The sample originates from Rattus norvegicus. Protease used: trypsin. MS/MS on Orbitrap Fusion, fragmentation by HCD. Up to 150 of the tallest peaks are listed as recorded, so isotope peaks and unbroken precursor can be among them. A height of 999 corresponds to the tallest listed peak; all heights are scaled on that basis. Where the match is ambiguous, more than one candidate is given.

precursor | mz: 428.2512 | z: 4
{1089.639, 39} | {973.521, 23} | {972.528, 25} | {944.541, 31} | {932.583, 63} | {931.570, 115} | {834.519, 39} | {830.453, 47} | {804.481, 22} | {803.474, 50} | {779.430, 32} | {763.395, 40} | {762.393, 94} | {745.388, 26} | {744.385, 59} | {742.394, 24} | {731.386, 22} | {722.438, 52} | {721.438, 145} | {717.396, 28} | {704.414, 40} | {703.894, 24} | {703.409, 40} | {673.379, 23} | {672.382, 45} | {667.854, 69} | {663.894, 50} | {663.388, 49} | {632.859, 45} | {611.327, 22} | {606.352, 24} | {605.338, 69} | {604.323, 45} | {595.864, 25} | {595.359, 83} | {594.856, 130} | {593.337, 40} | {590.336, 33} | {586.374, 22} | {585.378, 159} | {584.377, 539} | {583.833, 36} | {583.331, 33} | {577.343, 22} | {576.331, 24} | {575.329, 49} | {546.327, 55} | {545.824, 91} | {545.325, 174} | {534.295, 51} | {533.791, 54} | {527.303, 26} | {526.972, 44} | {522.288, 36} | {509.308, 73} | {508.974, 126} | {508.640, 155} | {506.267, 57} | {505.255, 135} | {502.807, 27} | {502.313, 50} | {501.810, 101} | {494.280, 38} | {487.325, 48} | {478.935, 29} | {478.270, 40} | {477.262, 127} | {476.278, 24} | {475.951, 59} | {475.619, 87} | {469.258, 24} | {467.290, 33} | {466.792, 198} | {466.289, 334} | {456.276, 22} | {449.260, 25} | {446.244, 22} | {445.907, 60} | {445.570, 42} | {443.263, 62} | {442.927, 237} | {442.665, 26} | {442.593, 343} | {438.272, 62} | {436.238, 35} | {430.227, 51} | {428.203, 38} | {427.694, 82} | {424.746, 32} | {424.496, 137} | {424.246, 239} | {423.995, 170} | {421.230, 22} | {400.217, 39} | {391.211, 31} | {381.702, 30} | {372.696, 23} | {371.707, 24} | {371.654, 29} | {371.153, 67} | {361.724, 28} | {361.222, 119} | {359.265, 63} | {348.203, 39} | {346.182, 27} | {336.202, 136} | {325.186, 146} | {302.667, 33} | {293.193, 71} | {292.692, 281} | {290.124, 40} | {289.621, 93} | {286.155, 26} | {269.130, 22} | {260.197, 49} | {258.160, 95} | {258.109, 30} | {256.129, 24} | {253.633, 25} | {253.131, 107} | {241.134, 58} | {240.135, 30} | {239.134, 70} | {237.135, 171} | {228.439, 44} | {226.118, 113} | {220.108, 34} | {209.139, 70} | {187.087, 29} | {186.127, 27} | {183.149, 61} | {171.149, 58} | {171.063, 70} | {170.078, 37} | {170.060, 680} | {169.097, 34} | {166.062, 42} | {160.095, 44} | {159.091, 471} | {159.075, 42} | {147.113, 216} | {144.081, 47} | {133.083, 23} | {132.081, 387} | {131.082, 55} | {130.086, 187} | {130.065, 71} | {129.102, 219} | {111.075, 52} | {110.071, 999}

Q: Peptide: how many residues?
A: 15 residues in total.

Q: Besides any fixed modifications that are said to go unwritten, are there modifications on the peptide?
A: No, none.

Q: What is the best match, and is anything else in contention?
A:
1) WVVHVSAPIHPQVLK - 0.99

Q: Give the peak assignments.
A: immonium H (110.071); immonium H 13C (111.075); y1-H2O (129.102); y1-NH3 (130.086); internal-SA-CO (131.082); y1 (147.113); internal-SA (159.075); immonium W (159.091); immonium W 13C (160.095); internal-AP (169.097); internal-VH-CO (209.139); internal-PQ (226.118); internal-VH (237.135); internal-SAP (256.129); a2 (258.160); y2 (260.197); b2 (286.155); y5 2+ (292.692); y5 2+ 13C (293.193); internal-PQV (325.186); internal-VVH (336.202); internal-PIH (348.203); y3 (359.265); y6 2+ (361.222); y6 2+ 13C (361.724); precursor-NH3 4+ (423.995); precursor-NH3 4+ 13C (424.246); precursor-NH3 4+ 13C2 (424.496); precursor-NH3 4+ 13C3 (424.746); internal-PQVL (438.272); y12 3+ (442.593); y12 3+ 13C (442.927); y12 3+ 13C2 (443.263); y8 2+ (466.289); y8 2+ 13C (466.792); y8 2+ 13C2 (467.290); y13 3+ (475.619); y13 3+ 13C (475.951); y4 (487.325); y9 2+ (501.810); y9 2+ 13C (502.313); y14 3+ (508.640); y14 3+ 13C (508.974); y14 3+ 13C2 (509.308); b4 (522.288); y10 2+ (545.325); y10 2+ 13C (545.824); y10 2+ 13C2 (546.327); y5 (584.377); y5 13C (585.378); y11 2+ (594.856); y11 2+ 13C (595.359); y11 2+ 13C2 (595.864); y12 2+ (663.388); y12 2+ 13C (663.894); b12-NH3 2+ (667.854); internal-PIHPQV (672.382); internal-PIHPQV 13C (673.379); y6-NH3 (704.414); y6 (721.438); y6 13C (722.438); y7 (834.519); y8 (931.570); y10 (1089.639)

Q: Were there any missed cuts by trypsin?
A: None were missed.

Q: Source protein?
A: RIKEN cDNA 2510039O18 gene like (2510039O18Rikl, A0A8I5ZM35), residues 287 to 301; number of other genes with the same peptide: 1.

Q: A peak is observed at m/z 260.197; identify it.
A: Ion y2 is the peak at m/z 260.197: the last 2 residues (LK), charge 1+.